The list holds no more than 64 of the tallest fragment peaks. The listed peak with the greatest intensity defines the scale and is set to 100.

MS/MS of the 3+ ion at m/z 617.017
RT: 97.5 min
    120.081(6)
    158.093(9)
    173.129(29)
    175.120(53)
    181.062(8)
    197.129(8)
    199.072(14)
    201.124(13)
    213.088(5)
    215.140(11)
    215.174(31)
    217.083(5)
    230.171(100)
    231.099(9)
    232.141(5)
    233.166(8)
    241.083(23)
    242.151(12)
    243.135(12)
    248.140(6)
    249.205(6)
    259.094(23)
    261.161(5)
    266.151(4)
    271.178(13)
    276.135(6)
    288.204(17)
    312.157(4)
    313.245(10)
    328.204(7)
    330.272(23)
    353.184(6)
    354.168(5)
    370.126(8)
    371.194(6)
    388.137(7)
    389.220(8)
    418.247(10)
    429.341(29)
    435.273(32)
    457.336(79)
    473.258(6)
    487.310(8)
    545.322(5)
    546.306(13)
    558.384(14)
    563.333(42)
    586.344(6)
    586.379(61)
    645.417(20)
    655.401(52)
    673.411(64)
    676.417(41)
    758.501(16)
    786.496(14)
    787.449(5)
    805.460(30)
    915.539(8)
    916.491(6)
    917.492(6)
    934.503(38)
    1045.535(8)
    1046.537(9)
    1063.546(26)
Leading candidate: K[TMT6plex]VESLEEEIQFLR (0.98)
Monoisotopic mass: 1848.0196 Da
Bond coverage: 11 of 12
Protein's organism: Mus musculus
Precursor neutral mass: 1848.029 Da
Residues whose order the peaks leave open: K1-V2
Annotation:
175.120: y1
288.204: y2
435.273: y3
563.333: y4
676.417: y5
805.460: y6
934.503: y7
1063.546: y8
457.336: b2
586.379: b3
673.411: b4
786.496: b5
915.539: b6
158.093: y1-17
271.178: y2-17
418.247: y3-17
545.322: y4-18
546.306: y4-17
787.449: y6-18
916.491: y7-18
1045.535: y8-18
655.401: b4-18
328.204: b4-18^2
330.272: a1
429.341: a2
558.384: a3
645.417: a4
758.501: a5
173.129: internal SL-28
199.072: internal ES-18
201.124: internal SL
215.140: internal LE-28
217.083: internal ES
231.099: internal EE-28
233.166: internal FL-28
241.083: internal EE-18
242.151: internal IQ
243.135: internal LE
248.140: internal QF-28
259.094: internal EE
261.161: internal FL
276.135: internal QF
353.184: internal EIQ-18
370.126: internal EEE-18
371.194: internal EIQ
388.137: internal EEE
389.220: internal IQF
120.081: imm. F
230.171: intact tag
917.492: y7-18 isotope
1046.537: y8-18 isotope

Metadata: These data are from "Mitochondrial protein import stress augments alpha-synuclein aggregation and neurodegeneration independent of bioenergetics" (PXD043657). Material from Mus musculus was analysed. Sample conditions: material: spinal cord, Triton X-100 insoluble fraction; extract: 0.5% Triton X-100 insoluble fraction. The digesting enzyme was trypsin. Instrument: Orbitrap Fusion Lumos.